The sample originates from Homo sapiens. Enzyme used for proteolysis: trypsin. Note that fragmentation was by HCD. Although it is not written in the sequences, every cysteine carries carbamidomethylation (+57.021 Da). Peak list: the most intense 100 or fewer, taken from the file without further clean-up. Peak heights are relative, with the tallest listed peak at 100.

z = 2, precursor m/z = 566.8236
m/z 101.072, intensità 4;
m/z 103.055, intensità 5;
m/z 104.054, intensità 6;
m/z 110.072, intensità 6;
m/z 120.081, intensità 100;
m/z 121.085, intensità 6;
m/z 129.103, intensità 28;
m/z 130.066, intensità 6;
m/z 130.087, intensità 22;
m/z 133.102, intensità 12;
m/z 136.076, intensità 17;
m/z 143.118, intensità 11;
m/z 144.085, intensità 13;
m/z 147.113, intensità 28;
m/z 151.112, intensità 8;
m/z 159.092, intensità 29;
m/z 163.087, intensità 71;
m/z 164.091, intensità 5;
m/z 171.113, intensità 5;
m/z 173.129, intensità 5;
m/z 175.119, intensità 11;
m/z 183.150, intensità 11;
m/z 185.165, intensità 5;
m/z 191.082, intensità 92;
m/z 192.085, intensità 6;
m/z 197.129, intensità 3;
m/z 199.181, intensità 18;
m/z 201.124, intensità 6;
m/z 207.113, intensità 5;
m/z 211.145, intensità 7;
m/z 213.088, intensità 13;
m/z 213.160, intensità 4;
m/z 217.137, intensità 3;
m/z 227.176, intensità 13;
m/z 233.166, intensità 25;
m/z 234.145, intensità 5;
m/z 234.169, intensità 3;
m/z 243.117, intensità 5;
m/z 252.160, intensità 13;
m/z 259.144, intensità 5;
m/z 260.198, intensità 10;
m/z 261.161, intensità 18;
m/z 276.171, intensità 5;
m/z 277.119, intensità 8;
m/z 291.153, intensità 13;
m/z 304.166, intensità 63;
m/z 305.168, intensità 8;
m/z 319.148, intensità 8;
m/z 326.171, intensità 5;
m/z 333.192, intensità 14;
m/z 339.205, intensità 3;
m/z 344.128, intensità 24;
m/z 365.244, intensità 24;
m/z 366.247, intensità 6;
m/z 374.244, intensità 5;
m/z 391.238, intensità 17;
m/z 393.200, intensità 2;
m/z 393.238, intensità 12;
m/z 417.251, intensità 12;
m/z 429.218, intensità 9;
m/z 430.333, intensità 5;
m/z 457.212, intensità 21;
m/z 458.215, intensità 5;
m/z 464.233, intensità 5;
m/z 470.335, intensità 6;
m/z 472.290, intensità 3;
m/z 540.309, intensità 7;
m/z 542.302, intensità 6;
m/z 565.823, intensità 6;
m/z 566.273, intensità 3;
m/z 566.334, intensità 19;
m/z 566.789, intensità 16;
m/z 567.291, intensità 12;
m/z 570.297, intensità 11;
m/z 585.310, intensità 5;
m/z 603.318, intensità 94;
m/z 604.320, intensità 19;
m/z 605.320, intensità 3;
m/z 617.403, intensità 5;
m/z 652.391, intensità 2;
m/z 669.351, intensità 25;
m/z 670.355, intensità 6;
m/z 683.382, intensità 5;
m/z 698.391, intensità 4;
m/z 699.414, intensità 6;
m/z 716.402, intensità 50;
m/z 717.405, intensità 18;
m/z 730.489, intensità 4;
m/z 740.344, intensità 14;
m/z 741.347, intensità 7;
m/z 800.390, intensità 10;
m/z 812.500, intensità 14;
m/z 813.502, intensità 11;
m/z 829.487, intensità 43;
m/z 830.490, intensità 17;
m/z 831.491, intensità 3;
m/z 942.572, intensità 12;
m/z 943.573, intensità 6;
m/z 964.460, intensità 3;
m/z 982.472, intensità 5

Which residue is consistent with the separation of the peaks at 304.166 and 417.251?
For a gap of 113.085, the match is leucine or isoleucine (L/I), with residue mass 113.084.

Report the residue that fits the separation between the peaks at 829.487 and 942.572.
gap=113.085; residue=leucine or isoleucine (L/I); residue mass=113.084

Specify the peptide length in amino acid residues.
It contains 9 residues.

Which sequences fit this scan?
[Carbamyl]-FLILPDMLK
Reliability: 0.99

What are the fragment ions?
120.081 is immonium F, 603.318 is y5, 191.082 is b1, 163.087 is a1, 304.166 is b2, 716.402 is y6, 829.487 is y7, 147.113 is y1, 129.103 is y1-18, 344.128 is int PDM, 130.087 is y1-17, 457.212 is int LPDM, 604.320 is y5 iso1, 199.181 is int LI-28, 717.405 is y6 iso1, 830.490 is y7 iso1, 391.238 is y3, 227.176 is int LI, 213.088 is int PD, 417.251 is b3, 942.572 is y8, 183.150 is int LP-28, 260.198 is y2, 305.168 is b2 iso1, 211.145 is int LP, 104.054 is immonium M, 192.085 is b1 iso1, 121.085 is immonium F iso1, 943.573 is y8 iso1, 326.171 is int LPD, 164.091 is a1 iso1, 585.310 is y5-18, 276.171 is a2, 458.215 is int LPDM iso1, 698.391 is y6-18, 831.491 is y7 iso2, 605.320 is y5 iso2